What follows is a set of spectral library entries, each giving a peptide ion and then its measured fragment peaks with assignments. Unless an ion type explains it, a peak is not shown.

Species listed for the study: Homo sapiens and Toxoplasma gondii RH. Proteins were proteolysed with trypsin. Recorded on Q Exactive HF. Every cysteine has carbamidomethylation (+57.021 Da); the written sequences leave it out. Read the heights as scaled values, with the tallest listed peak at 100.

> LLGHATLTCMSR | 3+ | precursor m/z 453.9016
* (110.072 15) "H immonium"
* (175.119 28) "y1"
* (262.151 9) "y2"
* (393.190 21) "y3"
* (553.222 77) "y4"
* (575.334 19) "b6-H2O"
* (593.340 14) "b6"
* (654.271 51) "y5"
* (767.356 19) "y6"
* (868.401 54) "y7"
* (921.431 25) "y8-H2O"
* (939.440 100) "y8"
Estimated probability: 0.99